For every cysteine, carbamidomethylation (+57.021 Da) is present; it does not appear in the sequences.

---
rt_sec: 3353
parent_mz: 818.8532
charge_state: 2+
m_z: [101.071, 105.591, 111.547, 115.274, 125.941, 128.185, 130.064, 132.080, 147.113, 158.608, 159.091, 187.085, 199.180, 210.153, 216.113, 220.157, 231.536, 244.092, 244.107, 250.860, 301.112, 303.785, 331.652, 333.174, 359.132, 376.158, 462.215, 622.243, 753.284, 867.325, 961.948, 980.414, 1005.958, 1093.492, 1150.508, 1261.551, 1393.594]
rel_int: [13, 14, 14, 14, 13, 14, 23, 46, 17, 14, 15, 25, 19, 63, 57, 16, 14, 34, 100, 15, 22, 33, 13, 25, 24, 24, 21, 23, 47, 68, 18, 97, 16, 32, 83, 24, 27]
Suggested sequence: GWDQGLLNMCEGEK (0.99)
Modifications: only the fixed ones; Monoisotopic mass: 1635.7021 Da; Matched intensity: 64%; Bond coverage: 11 of 13; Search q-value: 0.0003; Protein: peptidylprolyl isomerase (LOC116288405, A0A6P8HEJ7); Location: 88-101; Precursor neutral mass: 1635.692 Da; Order taken from the database: G1-W2, G12-E13
Fragment matches:
101.071,Q immonium
147.113,y1
159.091,W immonium
216.113,a2
244.092,int DQ
244.107,b2
301.112,int DQG
333.174,y3
359.132,b3
462.215,y4
622.243,y5
753.284,y6
867.325,y7
980.414,y8
1093.492,y9
1150.508,y10
1261.551,y11-NH3
1393.594,y12

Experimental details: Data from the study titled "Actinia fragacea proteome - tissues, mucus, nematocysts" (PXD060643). This sample is of Actinia fragacea origin. Proteins were proteolysed with trypsin. Setup: Q Exactive HF, HCD.